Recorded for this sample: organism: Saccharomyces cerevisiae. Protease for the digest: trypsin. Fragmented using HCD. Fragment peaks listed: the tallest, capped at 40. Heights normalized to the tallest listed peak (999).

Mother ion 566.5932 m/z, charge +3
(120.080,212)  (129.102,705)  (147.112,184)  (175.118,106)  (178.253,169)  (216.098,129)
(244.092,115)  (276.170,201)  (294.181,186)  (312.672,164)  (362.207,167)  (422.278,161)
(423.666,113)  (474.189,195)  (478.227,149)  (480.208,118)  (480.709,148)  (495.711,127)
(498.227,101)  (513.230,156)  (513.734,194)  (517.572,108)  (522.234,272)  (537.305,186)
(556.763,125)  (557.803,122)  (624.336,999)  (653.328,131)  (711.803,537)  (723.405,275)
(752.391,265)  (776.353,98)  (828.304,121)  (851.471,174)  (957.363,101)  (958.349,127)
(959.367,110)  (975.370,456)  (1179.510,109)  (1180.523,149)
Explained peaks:
y(1) +K: 147.112
y(2) +F: 294.181
y(3) +K: 422.278
y(4) +D: 537.305
y(5) +S: 624.336
y(5)++: 312.672
y(6) +V: 723.405
y(6)++: 362.207
y(10): 1179.510
y(12)++ +NE: 711.803
y(13)+++ +K: 517.572
b(2) +FK: 276.170
b(7)++: 423.666
b(8) +E: 975.370
y(1)-H2O: 129.102
b(7)-H2O: 828.304
b(8)-H2O: 957.363
b(8)-NH3: 958.349
int(NE-CO): 216.098
int(NE): 244.092
int(SDKF): 478.227
F immonium: 120.080
y(10) iso1: 1180.523
Proposed sequence: FKNEDN[Ammonia-loss]DEVSDKFK (prob. 0.50); or FKN[Ammonia-loss]EDNDEVSDKFK (prob. 0.20); or anything else (prob. 0.30)
Too few site-determining ions to place the modification firmly.